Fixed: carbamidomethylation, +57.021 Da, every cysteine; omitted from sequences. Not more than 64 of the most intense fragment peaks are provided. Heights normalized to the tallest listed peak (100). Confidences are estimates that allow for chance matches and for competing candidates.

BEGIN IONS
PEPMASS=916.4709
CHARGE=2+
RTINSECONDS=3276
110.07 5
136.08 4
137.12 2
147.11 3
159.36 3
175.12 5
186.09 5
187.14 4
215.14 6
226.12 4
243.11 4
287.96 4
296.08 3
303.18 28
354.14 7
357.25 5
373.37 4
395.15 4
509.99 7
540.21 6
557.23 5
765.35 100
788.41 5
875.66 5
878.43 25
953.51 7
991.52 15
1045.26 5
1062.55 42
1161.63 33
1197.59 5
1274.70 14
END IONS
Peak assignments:
- y1, 175.12
- y2, 303.18
- y6, 765.35
- y7, 878.43
- y8, 991.52
- y9, 1062.55
- y10, 1161.63
- y11, 1274.70
- b2, 186.09
- b5, 557.23
- b9, 953.51
- b5-NH3, 540.21
- int NQ, 243.11
- imm Y, 136.08
Hits:
  GQENQLVALIPYSDQR with an M+1 precursor: 90%
Formula: C79H127N23O27
Source protein: Transmembrane protein 106B (TMEM106B, Q9NUM4)
Taxon: Homo sapiens
Neutral mass: 1830.927 Da (M+1 peak)

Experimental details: Organism of origin: Homo sapiens. The protein sample was treated with trypsin for digestion. The method of fragmentation was HCD.